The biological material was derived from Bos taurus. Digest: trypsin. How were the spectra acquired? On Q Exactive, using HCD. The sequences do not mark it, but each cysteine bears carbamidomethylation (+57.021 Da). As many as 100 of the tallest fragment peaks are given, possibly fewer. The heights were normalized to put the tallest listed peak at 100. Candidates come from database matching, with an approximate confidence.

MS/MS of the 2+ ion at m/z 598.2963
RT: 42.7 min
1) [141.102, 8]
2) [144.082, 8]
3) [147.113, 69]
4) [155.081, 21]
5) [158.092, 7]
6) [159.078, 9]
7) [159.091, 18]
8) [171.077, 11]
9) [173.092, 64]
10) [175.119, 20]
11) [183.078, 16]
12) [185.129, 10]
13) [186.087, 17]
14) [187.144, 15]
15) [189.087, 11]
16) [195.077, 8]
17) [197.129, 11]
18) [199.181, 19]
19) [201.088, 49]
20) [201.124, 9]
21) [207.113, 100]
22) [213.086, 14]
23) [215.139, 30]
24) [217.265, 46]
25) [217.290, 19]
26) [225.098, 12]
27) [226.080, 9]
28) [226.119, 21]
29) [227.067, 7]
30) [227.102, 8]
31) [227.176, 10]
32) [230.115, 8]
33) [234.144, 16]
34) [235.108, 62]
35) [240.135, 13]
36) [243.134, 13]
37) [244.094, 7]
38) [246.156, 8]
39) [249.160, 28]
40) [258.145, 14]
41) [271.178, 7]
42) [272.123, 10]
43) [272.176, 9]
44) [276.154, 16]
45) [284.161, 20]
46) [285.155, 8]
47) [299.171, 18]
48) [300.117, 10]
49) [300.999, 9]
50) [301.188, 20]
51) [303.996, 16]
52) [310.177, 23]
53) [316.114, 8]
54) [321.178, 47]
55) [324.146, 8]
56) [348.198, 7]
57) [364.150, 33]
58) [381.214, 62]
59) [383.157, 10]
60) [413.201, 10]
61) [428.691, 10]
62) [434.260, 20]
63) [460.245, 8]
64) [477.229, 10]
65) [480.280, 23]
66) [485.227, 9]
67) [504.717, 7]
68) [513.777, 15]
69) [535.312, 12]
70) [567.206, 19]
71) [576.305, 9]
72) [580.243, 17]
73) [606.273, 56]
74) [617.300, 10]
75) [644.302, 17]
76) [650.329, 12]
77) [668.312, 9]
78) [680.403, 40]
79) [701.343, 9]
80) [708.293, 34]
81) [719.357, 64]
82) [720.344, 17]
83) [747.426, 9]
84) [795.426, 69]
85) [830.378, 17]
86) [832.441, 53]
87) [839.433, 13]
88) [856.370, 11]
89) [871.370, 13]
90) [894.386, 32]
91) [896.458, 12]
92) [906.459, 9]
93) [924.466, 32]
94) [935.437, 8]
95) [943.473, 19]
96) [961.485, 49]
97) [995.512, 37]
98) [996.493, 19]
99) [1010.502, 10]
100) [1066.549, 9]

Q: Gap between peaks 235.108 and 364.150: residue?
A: Gap 129.042: glutamate (E), residue mass 129.043.

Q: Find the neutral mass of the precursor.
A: Subtract 1.00728 from the m/z and multiply the result by 2: 1194.578 Da.

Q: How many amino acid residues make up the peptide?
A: It has 10 residues.

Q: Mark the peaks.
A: [(147.113, "y1+ +K"), (276.154, "y2+ +E"), (606.273, "y5+ +SNE"), (719.357, "y6+ +L"), (832.441, "y7+ +I"), (961.485, "y8+ +E"), (235.108, "b2+ +AY"), (364.150, "b3+ +E"), (477.229, "b4+ +I"), (258.145, "y2-H2O+"), (701.343, "y6-H2O+"), (943.473, "y8-H2O+"), (207.113, "a2+")]

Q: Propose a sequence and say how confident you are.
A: AYEILSNEEK - 99%